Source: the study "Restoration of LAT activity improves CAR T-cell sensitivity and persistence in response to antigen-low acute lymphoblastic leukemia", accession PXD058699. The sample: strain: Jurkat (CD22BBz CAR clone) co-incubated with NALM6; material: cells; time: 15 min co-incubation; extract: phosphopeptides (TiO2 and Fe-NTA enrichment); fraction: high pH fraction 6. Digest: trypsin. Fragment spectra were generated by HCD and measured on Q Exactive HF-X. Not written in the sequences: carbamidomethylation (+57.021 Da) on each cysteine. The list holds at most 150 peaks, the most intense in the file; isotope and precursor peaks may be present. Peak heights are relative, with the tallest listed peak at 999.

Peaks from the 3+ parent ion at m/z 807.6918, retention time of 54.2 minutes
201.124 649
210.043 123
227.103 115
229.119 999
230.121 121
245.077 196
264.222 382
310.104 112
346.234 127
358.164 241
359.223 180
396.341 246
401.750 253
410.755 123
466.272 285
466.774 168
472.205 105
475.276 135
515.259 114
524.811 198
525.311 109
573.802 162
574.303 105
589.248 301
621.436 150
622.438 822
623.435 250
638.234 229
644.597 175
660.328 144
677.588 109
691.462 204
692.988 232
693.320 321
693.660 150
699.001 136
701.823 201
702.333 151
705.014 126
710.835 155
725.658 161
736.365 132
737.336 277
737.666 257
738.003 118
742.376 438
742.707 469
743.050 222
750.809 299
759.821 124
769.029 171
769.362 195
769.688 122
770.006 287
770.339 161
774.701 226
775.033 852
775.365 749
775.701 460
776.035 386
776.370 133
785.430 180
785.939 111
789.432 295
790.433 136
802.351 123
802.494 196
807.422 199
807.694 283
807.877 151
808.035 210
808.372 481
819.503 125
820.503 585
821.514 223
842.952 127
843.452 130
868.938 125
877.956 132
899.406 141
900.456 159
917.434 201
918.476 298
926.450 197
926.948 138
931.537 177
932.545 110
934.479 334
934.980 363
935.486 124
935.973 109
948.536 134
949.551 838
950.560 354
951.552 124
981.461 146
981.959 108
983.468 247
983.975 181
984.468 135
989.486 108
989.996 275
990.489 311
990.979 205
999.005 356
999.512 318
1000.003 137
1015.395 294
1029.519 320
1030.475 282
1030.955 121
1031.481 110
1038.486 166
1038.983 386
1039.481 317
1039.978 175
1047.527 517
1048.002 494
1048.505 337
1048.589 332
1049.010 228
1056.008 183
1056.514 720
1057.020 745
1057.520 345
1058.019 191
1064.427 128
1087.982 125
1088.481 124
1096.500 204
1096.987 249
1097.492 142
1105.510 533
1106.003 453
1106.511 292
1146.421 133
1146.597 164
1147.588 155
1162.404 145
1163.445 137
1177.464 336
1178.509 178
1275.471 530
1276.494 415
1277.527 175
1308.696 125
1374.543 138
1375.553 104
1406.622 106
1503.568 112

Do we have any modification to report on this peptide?
Yes: phosphorylation on S5, a SILAC label on K7, phosphorylation on S14, a SILAC label on K17 and a SILAC label on K19.

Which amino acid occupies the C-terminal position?
Lysine (K).

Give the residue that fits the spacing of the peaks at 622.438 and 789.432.
Observed difference: 166.994. Matching residue: serine (S) with phosphorylation. Residue mass: 166.998.

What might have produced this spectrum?
1. IDENS[Phospho]DK[Label:2H(4)]EMEVEES[Phospho]PEK[Label:2H(4)]IK[Label:2H(4)], 99%

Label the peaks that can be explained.
b2 = 229.12; precursor-H3PO4^3+ = 775.03; y8-H3PO4 = 949.55; y5 = 622.44; precursor-H3PO4^3+ isotope = 775.37; a2 = 201.12; y7-H3PO4 = 820.50; y18-H3PO4^2+ = 1105.51; b10 = 1275.47; y8 = 1047.53; y17-H3PO4^2+ = 1048.00; precursor^3+ 2nd isotope = 808.37; precursor-H3PO4^3+ 2nd isotope = 775.70; y18-H3PO4^2+ isotope = 1106.00; precursor-H3PO4^3+ 3rd isotope = 776.04; y2 = 264.22; y8-H3PO4 isotope = 950.56; y17-H3PO4^2+ isotope = 1048.51; y8-H2O = 1029.52; b10-H3PO4^2+ = 589.25; y7 = 918.48; y6 = 789.43; b8 = 1015.40; y18-H3PO4^2+ 2nd isotope = 1106.51; precursor^3+ = 807.69; y8-NH3 = 1030.48; y17^2+ = 1096.99; y16-H3PO4^2+ = 983.47; y3 = 396.34; b3 = 358.16; b10^2+ = 638.23; y17-H3PO4^2+ 2nd isotope = 1049.01; precursor^3+ isotope = 808.04; y6-H3PO4 = 691.46; y9-H3PO4^2+ = 524.81; y15-H3PO4^2+ = 926.45; internal DE = 245.08; y16-H3PO4^2+ isotope = 983.98; internal PEK[Label:2H(4)] = 359.22; y13-H3PO4^2+ = 785.43; y9 = 1146.60; y9^2+ = 573.80; y7-H2O = 900.46; y17^2+ isotope = 1097.49; y15-H3PO4^2+ isotope = 926.95; b11 = 1374.54; y6 isotope = 790.43; y16-H3PO4^2+ 2nd isotope = 984.47; y8-H3PO4^2+ = 475.28; b9 = 1146.42; y14-H3PO4^2+ isotope = 843.45; y6-H3PO4^2+ = 346.23; y14-H3PO4^2+ = 842.95; y17-H2O^2+ = 1087.98; y11-H3PO4 = 1308.70; y17-H2O^2+ isotope = 1088.48; y7-H3PO4^2+ = 410.76; b2 isotope = 230.12; internal PE = 227.10; y8-H2O^2+ = 515.26; b12 = 1503.57; y13-H3PO4^2+ isotope = 785.94; y8-NH3 isotope = 1031.48; y9-H3PO4^2+ isotope = 525.31; b4 = 472.21; y9^2+ isotope = 574.30; b11 isotope = 1375.55

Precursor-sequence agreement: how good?
Compared with the calculated m/z (807.6905), the error amounts to +1.6 ppm.

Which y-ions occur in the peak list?
y2, y3, y5, y6, y7, y8, y9 and y17.